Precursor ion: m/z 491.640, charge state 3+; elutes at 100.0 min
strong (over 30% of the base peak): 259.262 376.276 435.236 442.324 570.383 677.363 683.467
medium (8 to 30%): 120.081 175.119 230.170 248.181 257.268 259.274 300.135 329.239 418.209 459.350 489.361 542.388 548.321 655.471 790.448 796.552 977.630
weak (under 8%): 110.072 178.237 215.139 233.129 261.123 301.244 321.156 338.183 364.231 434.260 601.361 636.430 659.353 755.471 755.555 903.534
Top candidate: [TMT6plex]-VLQLLELPYR 99%
Formula: C67[13C]4H118N15[15N]O17
Theoretical neutral mass: 1471.8965 Da
Share of listed intensity explained: 66%
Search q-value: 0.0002
Neutral mass: 1471.898 Da
Residues whose order the peaks leave open: none
Peak labels: y1 = 175.119, y2 = 338.183, y3 = 435.236, y4 = 548.321, y5 = 677.363, y6 = 790.448, y7 = 903.534, b1 = 329.239, b2 = 442.324, b3 = 570.383, b4 = 683.467, b5 = 796.552, y2-NH3 = 321.156, y3-NH3 = 418.209, y5-H2O = 659.353, a1 = 301.244, a3 = 542.388, a4 = 655.471, int(PY-CO) = 233.129, int(PY) = 261.123, tag ion = 230.170

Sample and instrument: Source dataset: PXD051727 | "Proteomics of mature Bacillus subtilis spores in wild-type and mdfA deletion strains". The sample was prepared from Bacillus subtilis PY79. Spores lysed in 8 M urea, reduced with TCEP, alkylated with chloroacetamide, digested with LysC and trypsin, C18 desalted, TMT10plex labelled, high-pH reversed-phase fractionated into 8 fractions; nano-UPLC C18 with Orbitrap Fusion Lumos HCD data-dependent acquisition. The sample: strain: PY79; material: mature spores; extract: high pH reversed-phase peptide fraction; fraction: 7. The digestion used trypsin.